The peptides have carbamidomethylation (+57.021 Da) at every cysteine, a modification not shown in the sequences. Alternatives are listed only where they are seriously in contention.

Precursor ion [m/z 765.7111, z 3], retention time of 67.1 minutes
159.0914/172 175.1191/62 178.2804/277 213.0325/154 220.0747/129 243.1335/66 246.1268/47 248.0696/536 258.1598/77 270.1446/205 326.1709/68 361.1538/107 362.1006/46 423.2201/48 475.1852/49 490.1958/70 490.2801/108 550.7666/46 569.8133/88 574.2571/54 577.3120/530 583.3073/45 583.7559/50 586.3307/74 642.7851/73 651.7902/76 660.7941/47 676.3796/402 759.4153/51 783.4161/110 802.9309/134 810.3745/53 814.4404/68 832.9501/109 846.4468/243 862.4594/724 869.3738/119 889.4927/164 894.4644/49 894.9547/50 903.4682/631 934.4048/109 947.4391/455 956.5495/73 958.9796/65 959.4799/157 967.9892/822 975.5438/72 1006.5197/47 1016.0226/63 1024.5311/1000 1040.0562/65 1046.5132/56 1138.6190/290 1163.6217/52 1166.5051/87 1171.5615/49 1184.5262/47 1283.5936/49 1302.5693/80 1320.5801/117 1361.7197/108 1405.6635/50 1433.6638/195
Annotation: 175.1191 y1 +R, 490.2801 y4 +MLA, 577.3120 y5 +S, 676.3796 y6 +V, 862.4594 y7 +W, 975.5438 y8 +I, 1163.6217 y10 +ST, 1361.7197 y12 +PT, 759.4153 y13^2 +R, 802.9309 y14^2 +S, 846.4468 y15^2 +S, 903.4682 y16^2 +N, 967.9892 y17^2 +E, 1024.5311 y18^2 +L, 248.0696 b2 +SC, 361.1538 b3 +L, 490.1958 b4 +E, 934.4048 b8, 1320.5801 b12, 660.7941 b12^2, 1433.6638 b13 +I, 810.3745 b14^2 +W, 423.2201 y7-17^2, 894.4644 y16-18^2, 894.9547 y16-17^2, 958.9796 y17-18^2, 959.4799 y17-17^2, 1016.0226 y18-17^2, 1302.5693 b12-18, 651.7902 b12-18^2, 220.0747 a2, 1405.6635 a13, 243.1335 internal-LE, 159.0914 immonium W
Peptide matches:
1. SCLENSSRPTSTIWVSMLAR (prob. 0.99)
PTMs: only the fixed ones | Molecular formula: C96H159N29O32S2 | Calculated mass: 2294.1147 Da | Bond coverage: 14 of 19 | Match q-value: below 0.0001 | Order taken from the database: S1-C2, P9-T10, S11-T12, M17-A19

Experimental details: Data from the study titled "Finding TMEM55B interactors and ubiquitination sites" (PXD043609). The biological source of the sample is Homo sapiens. Experimental condition: strain: U2OS; material: cells; genotype: overexpression of TMEM55B-GFP; extract: GFP immunoprecipitation, gel bands. Proteins were subjected to digestion with trypsin. How were the spectra acquired? On Orbitrap Fusion Lumos, using HCD.